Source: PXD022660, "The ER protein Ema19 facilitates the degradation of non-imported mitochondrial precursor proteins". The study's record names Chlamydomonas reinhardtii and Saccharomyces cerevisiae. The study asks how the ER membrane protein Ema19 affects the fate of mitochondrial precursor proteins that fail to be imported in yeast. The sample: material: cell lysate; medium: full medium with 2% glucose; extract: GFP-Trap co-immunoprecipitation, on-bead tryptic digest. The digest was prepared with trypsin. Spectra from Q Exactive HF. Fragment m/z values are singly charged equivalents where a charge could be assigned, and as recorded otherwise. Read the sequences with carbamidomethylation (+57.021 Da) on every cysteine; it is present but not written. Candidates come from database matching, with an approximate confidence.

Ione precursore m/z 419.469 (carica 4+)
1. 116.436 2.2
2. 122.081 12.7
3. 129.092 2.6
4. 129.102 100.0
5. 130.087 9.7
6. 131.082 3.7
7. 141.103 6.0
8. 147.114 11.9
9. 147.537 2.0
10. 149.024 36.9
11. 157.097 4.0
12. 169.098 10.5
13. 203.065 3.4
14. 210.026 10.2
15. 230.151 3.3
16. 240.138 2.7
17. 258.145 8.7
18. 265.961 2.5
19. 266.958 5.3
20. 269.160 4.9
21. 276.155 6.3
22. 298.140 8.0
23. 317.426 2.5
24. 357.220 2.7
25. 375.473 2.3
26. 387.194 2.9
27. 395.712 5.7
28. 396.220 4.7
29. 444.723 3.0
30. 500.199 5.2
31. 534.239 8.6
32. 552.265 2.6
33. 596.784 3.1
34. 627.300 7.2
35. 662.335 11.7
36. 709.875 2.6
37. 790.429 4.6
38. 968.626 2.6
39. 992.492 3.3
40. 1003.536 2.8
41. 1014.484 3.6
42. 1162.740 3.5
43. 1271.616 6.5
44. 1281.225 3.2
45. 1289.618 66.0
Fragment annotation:
y1 +K 147.114
y2 +E 276.155
y4 +EE 534.239
y5 +K 662.335
y6 +K 790.429
y8 +SD 992.492
y10 2+ +AE 596.784
y11 +P 1289.618
b2 +VG 157.097
b3 +T 258.145
y1-NH3 130.087
y7-NH3 2+ 444.723
y9-H2O 2+ 552.265
y11-H2O 1271.616
b3-H2O 240.138
a2 129.102
a3 230.151
int(PA-CO) 141.103
int(PA) 169.098
int(SD) 203.065
int(PAE) 298.140
int(PAESD) 500.199
Possible sequences: {"VGTKPAESDKKEEEK": 0.99}
Mods: none | Elemental formula: C70H119N19O28 | Monoisotopic mass: 1673.8472 Da | Share of listed intensity explained: 69% | Protein: Eukaryotic peptide chain release factor GTP-binding subunit (SUP35, P05453) | Neutral mass: 1673.847 Da